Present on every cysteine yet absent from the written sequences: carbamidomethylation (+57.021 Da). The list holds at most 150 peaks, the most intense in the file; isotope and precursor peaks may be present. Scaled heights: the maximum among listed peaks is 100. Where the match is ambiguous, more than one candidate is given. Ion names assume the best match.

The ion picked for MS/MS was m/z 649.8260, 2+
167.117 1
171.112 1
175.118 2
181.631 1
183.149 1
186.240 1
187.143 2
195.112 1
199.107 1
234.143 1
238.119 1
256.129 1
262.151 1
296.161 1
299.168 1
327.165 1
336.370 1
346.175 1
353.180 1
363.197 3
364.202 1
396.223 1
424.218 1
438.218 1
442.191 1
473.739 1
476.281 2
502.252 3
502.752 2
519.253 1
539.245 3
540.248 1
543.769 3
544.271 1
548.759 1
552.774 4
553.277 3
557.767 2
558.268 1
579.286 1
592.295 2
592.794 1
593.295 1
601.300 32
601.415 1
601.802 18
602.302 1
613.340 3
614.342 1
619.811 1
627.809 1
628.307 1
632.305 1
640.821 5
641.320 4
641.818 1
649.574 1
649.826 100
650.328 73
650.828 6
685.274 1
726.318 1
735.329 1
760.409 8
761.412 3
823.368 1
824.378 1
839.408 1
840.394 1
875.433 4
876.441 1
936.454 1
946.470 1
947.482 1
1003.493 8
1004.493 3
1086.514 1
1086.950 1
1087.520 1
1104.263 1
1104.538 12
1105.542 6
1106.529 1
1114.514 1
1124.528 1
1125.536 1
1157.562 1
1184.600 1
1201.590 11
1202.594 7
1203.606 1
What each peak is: y1 175.118, y2 262.151, y3 363.197, y4 476.281, y5 613.340, y6 760.409, y7 875.433, y7²⁺ 438.218, y8 946.470, y8²⁺ 473.739, y9 1003.493, y9²⁺ 502.252, y10 1104.538, y10²⁺ 552.774, y11 1201.590, y11²⁺ 601.300, b2 195.112, b3 296.161, b4 353.180, b5 424.218, b6 539.245, b8 823.368, b9 936.454, b10²⁺ 519.253, b11 1124.528, y3-NH3 346.175, y10-H2O²⁺ 543.769, y11-H2O²⁺ 592.295, b11-H2O 1106.529, a2 167.117, a5 396.223, parent-H2O²⁺ 640.821, parent²⁺ 649.826, internal PT-CO 171.112, internal PT 199.107, internal PTG-H2O 238.119, internal PTG 256.129, internal PTGA 327.165, internal PTGAD 442.191, y3 M+1 364.202, y9²⁺ M+1 502.752, b6 M+1 540.248, y10-H2O²⁺ M+1 544.271, y10²⁺ M+1 553.277, y11-H2O²⁺ M+1 592.794, y11-H2O²⁺ M+2 593.295, y11²⁺ M+1 601.802, y11²⁺ M+2 602.302, y5 M+1 614.342, parent-H2O²⁺ M+1 641.320, parent-H2O²⁺ M+2 641.818, parent²⁺ M+1 650.328, parent²⁺ M+2 650.828, y6 M+1 761.412, b8 M+1 824.378, y7 M+1 876.441, y9 M+1 1004.493, y10 M+1 1105.542, b11 M+1 1125.536, y11 M+1 1202.594, y11 M+2 1203.606
Call: PPTGADFHITSR
Confidence: 99%
PTMs: none
Calculated mass: 1297.6415 Da
Intensity explained: 94%
Cleavages seen: 11 of 11
Order taken from the database: none

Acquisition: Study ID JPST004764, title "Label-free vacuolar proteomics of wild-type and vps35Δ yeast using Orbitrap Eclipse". The sample derives from Saccharomyces cerevisiae. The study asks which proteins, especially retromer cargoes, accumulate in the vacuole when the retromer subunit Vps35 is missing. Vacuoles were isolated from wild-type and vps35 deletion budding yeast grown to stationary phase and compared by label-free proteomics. Experimental condition: strain: BY4741; material: isolated vacuoles; genotype: vps35 deletion; time: stationary phase. The protease here was trypsin. Instrument = Orbitrap Eclipse; fragmentation = HCD.